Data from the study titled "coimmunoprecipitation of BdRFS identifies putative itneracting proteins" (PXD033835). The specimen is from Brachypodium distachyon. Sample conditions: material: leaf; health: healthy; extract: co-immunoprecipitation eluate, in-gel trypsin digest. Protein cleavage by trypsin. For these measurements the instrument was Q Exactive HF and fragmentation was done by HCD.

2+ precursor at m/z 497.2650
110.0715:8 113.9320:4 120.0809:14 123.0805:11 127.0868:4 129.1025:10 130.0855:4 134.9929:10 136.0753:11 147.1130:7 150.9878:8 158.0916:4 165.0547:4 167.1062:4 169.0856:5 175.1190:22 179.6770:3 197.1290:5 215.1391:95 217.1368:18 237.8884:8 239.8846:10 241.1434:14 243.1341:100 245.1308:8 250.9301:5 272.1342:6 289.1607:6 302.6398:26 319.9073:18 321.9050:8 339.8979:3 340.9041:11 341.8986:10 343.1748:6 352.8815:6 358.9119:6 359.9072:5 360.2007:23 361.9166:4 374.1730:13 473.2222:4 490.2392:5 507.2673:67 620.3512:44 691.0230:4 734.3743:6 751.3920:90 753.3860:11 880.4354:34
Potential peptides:
1. IEMLFANR [very high, 99%]
Modified residues: none
Elemental formula: C44H72N12O12S
Calculated monoisotopic mass: 992.5113 Da
Mass error: +4.1 ppm
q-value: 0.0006
From protein: HTH La-type RNA-binding domain-containing protein (LOC100831659, I1I957)
Location: 238-245
Taxon: Brachypodium distachyon
Neutral mass: 992.515 Da
Order not fixed by the main ion series: none
Interpreted peaks:
y1 175.1190
y2 289.1607
y3 360.2007
y4 507.2673
y5 620.3512
y6 751.3920
y7 880.4354
b2 243.1341
b3 374.1730
y1-17 158.0916
y2-17 272.1342
y3-17 343.1748
y4-17 490.2392
a2 215.1391
internal-ML-28 217.1368
internal-ML 245.1308
imm. F 120.0809